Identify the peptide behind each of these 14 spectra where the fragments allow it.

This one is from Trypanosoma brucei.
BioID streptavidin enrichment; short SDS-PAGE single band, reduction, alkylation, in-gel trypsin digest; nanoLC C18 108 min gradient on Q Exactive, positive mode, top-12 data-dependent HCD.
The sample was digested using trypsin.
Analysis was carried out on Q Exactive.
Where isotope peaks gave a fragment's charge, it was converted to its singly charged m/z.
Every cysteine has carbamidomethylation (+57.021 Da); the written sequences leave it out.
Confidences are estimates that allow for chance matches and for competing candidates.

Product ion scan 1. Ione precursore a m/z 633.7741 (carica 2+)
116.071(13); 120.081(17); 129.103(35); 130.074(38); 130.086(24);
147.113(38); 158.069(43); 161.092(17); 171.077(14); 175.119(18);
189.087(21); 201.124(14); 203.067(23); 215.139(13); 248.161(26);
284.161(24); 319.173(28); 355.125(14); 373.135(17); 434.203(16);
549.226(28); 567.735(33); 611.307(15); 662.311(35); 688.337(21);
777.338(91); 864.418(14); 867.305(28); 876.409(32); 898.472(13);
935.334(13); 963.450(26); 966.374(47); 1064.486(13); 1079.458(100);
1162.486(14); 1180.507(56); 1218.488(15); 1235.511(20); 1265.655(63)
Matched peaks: 175.119 y1, 203.067 b2, 319.173 y3, 373.135 b4-H2O, 434.203 y4, 549.226 y5, 662.311 y6, 777.338 y7, 876.409 y8, 1064.486 y10, 1162.486 y11-NH3
Ranking:
* SDTSVDIDDSGR | 0.99
Monoisotopic mass: 1265.5372 Da
Precursor mass error: -2.8 ppm
Explained intensity: 28%

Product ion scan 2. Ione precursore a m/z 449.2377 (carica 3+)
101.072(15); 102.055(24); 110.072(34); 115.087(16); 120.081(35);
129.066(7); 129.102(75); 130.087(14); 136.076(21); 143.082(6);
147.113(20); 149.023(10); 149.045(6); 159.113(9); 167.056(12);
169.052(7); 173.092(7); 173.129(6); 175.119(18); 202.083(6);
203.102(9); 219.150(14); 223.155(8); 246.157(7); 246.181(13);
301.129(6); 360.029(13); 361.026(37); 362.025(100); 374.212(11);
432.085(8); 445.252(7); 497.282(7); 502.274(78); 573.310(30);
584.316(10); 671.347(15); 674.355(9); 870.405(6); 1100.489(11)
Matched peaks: 101.072 Q immonium, 102.055 E immonium, 175.119 y1, 246.157 y2, 374.212 y3, 445.252 y4, 502.274 y5, 573.310 y6, 674.355 y7
Ranking:
* TKEIAETAGAQAR | 0.90
Monoisotopic mass: 1344.6997 Da
Precursor mass error: -6.3 ppm
Explained intensity: 27%

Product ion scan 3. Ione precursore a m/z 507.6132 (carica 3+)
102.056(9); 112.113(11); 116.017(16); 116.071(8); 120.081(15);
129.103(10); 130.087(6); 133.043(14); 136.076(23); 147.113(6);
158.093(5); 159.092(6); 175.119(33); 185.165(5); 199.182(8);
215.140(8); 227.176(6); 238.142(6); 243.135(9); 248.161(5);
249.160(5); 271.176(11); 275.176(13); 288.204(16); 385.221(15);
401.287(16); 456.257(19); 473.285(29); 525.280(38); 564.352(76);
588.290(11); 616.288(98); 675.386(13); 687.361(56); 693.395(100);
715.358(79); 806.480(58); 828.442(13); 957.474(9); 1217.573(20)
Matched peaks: 102.056 E immonium, 133.043 C(cam) immonium, 136.076 Y immonium, 158.093 y1-NH3, 175.119 y1, 199.182 int(LL-CO), 215.140 int(LE-CO), 227.176 int(LL), 243.135 int(LE), 271.176 y2-NH3, 288.204 y2, 385.221 b3, 401.287 y3, 456.257 b4, 564.352 y4, 588.290 a5, 616.288 b5, 675.386 y5-H2O, 687.361 a6, 693.395 y5, 715.358 b6, 806.480 y6, 828.442 b7
Ranking:
* RLDACVLEYLLR | 0.99
Monoisotopic mass: 1519.8181 Da
Precursor mass error: -0.2 ppm
Explained intensity: 77%

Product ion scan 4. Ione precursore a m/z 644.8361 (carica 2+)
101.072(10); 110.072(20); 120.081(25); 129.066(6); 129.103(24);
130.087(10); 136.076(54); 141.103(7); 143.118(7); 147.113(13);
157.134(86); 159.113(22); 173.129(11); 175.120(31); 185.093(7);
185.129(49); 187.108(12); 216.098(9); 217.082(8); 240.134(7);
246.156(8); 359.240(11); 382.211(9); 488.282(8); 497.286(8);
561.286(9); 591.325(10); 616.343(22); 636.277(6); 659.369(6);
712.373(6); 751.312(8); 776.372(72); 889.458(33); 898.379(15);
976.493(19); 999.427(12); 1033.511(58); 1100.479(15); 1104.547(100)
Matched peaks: 101.072 Q immonium, 129.066 int(AG), 157.134 a2, 175.120 y1, 185.129 b2, 216.098 int(AGS), 359.240 y3, 382.211 b5-H2O, 488.282 y4, 616.343 y5, 776.372 y6, 889.458 y7, 976.493 y8, 1033.511 y9, 1104.547 y10
Ranking:
* AIAGSLCQEALR | 0.99
Monoisotopic mass: 1287.6605 Da
Precursor mass error: -2.2 ppm
Explained intensity: 61%

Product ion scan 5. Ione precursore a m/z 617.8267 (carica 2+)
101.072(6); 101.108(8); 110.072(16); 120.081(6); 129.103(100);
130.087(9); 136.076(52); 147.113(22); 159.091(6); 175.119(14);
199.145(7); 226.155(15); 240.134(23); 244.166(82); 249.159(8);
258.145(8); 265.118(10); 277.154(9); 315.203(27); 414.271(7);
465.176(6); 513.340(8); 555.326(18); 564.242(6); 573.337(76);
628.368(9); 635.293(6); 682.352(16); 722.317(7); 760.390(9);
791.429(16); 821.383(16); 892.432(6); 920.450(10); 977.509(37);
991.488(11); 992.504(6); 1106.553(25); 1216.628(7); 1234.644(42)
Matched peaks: 101.108 a1, 129.103 y1-H2O, 130.087 y1-NH3, 136.076 Y immonium, 147.113 y1, 159.091 W immonium, 199.145 int(VV), 226.155 y2-H2O, 240.134 b2-H2O, 244.166 y2, 258.145 b2, 315.203 y3, 414.271 y4, 465.176 int(WYD), 513.340 y5, 564.242 int(WYDV), 628.368 y6, 722.317 b5, 791.429 y7, 821.383 b6, 920.450 b7, 977.509 y8, 991.488 b8, 1106.553 y9, 1234.644 precursor
Ranking:
* KEWYDVVAPK | 0.99
Monoisotopic mass: 1233.6394 Da
Precursor mass error: -0.4 ppm
Explained intensity: 73%

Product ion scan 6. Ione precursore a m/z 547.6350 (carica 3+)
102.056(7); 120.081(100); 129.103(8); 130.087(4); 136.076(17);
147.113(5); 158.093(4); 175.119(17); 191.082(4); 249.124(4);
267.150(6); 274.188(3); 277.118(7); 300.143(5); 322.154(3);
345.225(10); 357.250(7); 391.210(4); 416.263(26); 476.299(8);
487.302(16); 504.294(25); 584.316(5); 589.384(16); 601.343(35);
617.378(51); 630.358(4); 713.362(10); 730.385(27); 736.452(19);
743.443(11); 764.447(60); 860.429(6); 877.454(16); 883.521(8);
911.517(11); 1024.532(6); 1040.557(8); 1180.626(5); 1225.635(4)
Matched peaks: 102.056 E immonium, 120.081 F immonium, 136.076 Y immonium, 158.093 y1-NH3, 175.119 y1, 249.124 int(FE-CO), 274.188 y2, 277.118 int(FE), 345.225 y3, 391.210 b3, 416.263 y4, 476.299 a4, 487.302 y5, 504.294 b4, 584.316 y6-NH3, 589.384 a5, 601.343 y6, 617.378 b5, 713.362 y7-NH3, 730.385 y7, 736.452 a6, 764.447 b6, 860.429 y8-NH3, 877.454 y8, 883.521 a7, 911.517 b7, 1024.532 y9, 1040.557 b8, 1225.635 b10
Ranking:
* RYAIIFFENAAAVR | 0.99
Monoisotopic mass: 1639.8835 Da
Precursor mass error: -0.2 ppm
Explained intensity: 90%

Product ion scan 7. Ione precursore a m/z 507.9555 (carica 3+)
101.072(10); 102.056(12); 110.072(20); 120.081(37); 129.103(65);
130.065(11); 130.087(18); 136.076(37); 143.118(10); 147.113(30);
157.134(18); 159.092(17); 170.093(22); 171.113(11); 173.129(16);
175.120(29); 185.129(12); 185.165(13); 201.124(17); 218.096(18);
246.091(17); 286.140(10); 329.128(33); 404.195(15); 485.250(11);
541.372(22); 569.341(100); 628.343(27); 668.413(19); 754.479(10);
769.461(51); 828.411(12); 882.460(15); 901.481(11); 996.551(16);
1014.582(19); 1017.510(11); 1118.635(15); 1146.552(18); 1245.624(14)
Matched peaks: 101.072 Q immonium, 102.056 E immonium, 110.072 H immonium, 129.103 y1-H2O, 130.087 y1-NH3, 147.113 y1, 159.092 W immonium, 882.460 y8, 1118.635 b11
Ranking:
* KLGEVLGGHVQAWK | 0.60

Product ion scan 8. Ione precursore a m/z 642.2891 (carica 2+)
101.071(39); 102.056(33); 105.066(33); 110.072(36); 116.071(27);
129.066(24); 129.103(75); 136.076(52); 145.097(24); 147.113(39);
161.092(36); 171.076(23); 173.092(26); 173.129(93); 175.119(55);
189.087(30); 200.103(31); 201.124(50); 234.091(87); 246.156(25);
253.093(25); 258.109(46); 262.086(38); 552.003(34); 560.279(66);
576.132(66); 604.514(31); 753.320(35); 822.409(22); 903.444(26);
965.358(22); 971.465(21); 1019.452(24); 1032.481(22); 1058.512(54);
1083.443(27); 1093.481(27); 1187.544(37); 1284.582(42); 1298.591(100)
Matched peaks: 173.129 a2, 175.119 y1, 201.124 b2, 753.320 y6, 1019.452 y9-CH4SO, 1083.443 y9
Ranking:
* TVACVTTNDM(ox)R | 0.90
Monoisotopic mass: 1282.5646 Da
Precursor mass error: -0.7 ppm
Explained intensity: 18%

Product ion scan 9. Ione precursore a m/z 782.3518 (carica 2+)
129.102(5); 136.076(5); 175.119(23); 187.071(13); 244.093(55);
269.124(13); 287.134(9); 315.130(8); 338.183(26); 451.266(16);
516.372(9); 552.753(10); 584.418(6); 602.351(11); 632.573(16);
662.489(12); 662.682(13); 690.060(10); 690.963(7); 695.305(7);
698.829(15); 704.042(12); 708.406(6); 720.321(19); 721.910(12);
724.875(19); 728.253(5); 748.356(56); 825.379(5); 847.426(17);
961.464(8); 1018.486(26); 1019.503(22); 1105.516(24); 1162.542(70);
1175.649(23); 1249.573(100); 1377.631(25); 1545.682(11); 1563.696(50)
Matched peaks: 136.076 Y immonium, 175.119 y1, 187.071 b2, 244.093 b3, 287.134 a4, 315.130 b4, 338.183 y2, 451.266 y3, 748.356 y5, 847.426 y6, 961.464 y7, 1018.486 y8, 1105.516 y9, 1162.542 y10, 1249.573 y11, 1377.631 y13, 1563.696 precursor
Ranking:
* ADGASGSGNVCHLYR | 0.99
Monoisotopic mass: 1562.6896 Da
Precursor mass error: -0.3 ppm
Explained intensity: 66%

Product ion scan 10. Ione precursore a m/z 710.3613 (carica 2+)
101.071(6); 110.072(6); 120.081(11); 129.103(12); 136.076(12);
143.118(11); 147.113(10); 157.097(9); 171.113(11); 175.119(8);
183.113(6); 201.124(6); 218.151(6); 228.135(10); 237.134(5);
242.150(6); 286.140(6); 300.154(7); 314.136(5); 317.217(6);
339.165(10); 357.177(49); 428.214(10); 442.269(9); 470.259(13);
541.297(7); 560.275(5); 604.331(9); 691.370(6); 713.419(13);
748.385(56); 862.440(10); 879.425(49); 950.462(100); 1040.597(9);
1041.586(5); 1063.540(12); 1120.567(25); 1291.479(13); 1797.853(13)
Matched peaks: 129.103 y1-H2O, 143.118 int(IG-CO), 147.113 y1, 171.113 int(IG), 201.124 y2-NH3, 218.151 y2, 242.150 int(GIA), 286.140 int(DIG), 300.154 b3, 317.217 y3, 339.165 b4-H2O, 357.177 b4, 442.269 a5, 470.259 b5, 541.297 b6, 604.331 y6, 691.370 y7, 748.385 y8, 879.425 y9, 950.462 y10, 1063.540 y11, 1120.567 y12
Ranking:
* ADIGIAMGSGTEVAK | 0.99
Monoisotopic mass: 1418.7075 Da
Precursor mass error: +0.4 ppm
Explained intensity: 73%

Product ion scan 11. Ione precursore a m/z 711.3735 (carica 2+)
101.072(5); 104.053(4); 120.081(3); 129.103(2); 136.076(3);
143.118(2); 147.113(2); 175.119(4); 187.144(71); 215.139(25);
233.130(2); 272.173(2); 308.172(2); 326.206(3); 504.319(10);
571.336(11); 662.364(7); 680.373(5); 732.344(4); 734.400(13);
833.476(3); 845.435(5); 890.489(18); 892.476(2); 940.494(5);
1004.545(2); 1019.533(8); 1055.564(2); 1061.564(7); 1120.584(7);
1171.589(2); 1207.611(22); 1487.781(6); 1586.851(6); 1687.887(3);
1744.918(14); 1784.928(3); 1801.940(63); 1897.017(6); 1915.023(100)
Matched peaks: 136.076 Y immonium, 175.119 y1, 187.144 a2, 215.139 b2, 571.336 y4, 734.400 y5, 833.476 y6, 890.489 y7, 1019.533 y8, 1120.584 y9, 1207.611 y10
Ranking:
* TISTEGVYPLWR | 0.99
Monoisotopic mass: 1420.7351 Da
Precursor mass error: -1.8 ppm
Explained intensity: 40%

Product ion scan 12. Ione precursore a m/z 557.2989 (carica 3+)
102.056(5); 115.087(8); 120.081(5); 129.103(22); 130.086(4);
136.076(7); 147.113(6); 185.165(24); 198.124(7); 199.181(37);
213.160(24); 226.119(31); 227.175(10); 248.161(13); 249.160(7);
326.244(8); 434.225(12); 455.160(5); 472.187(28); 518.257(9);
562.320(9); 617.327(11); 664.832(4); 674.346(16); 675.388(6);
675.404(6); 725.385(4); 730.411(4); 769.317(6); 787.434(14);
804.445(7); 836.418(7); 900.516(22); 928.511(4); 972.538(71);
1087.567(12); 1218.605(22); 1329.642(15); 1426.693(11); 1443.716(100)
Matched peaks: 102.056 E immonium, 129.103 y1-H2O, 130.086 y1-NH3, 147.113 y1, 198.124 int(PQ-CO), 199.181 a2, 226.119 int(PQ), 227.175 b2, 248.161 y2, 434.225 y4, 472.187 int(PQMD), 562.320 y5, 664.832 y12-H2O++, 675.404 y6, 804.445 y7, 972.538 y9, 1087.567 y10, 1218.605 y11, 1329.642 y12-NH3, 1426.693 y13-NH3, 1443.716 y13
Ranking:
* LLPQMDPAELKGETK | 0.99
Monoisotopic mass: 1668.8757 Da
Precursor mass error: -0.5 ppm
Explained intensity: 69%

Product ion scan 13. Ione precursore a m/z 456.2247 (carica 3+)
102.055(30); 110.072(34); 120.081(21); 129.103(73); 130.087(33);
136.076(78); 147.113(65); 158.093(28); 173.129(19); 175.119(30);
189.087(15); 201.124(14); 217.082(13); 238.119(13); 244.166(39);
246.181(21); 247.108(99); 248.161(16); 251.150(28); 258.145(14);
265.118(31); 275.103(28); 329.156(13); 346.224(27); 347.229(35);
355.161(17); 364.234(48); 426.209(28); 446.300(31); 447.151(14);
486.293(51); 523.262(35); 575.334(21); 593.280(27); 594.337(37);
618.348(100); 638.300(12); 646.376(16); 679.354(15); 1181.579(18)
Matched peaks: 102.055 E immonium, 110.072 H immonium, 129.103 y1-H2O, 130.087 y1-NH3, 147.113 y1, 158.093 a2, 258.145 y2-H2O, 486.293 y4, 1181.579 y10
Ranking:
* NASNEDHIPLEK | 0.90
Monoisotopic mass: 1365.6525 Da
Precursor mass error: -0.1 ppm
Explained intensity: 27%

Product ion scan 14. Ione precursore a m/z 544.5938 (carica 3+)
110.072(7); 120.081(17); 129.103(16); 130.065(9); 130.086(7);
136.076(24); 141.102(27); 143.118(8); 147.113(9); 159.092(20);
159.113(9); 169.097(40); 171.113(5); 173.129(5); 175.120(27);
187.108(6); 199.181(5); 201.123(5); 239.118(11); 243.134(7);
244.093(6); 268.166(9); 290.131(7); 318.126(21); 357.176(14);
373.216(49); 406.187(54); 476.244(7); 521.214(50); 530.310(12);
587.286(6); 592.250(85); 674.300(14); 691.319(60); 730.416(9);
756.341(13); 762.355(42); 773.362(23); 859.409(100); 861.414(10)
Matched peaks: 141.102 int(PA-CO), 143.118 int(AV-CO), 159.092 W immonium, 169.097 int(PA), 171.113 int(AV), 175.120 y1, 243.134 int(LE), 244.093 int(EN), 268.166 int(VPA), 290.131 a2, 318.126 b2, 357.176 int(LEN), 406.187 y3, 521.214 y4, 592.250 y5, 674.300 b5, 691.319 y6, 756.341 b6-NH3, 762.355 y7, 773.362 b6, 859.409 y8
Ranking:
* WMLENVPAVADACR | 0.99
Monoisotopic mass: 1630.7596 Da
Precursor mass error: -0.0 ppm
Explained intensity: 74%